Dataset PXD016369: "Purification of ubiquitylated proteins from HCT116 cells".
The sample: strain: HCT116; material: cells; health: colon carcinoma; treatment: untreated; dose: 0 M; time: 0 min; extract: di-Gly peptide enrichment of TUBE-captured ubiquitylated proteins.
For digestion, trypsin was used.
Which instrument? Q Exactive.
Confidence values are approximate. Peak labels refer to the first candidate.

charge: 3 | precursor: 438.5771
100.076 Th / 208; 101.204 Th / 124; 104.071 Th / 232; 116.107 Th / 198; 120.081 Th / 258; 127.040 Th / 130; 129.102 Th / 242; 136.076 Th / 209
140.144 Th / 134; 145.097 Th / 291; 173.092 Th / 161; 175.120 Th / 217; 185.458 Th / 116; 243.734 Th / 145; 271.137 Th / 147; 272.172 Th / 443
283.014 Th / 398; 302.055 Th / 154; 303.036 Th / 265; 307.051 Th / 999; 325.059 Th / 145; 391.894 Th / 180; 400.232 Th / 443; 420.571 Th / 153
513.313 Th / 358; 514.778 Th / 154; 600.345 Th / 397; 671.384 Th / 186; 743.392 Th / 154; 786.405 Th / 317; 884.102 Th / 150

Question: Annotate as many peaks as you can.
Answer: y1 +R (175.120) | y2 +P (272.172) | y3 +Q (400.232) | y4 +L (513.313) | y5 +S (600.345) | y6 +A (671.384) | y7 +D (786.405) | y8^2 +K[+114.0429] (514.778) | b2 +AT (173.092) | a2 (145.097)

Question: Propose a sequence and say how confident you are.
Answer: ATIK[+114.0429]DASLQPR (99%)

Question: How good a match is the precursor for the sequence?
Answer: The computed m/z is 438.5772; the error is therefore -0.3 ppm.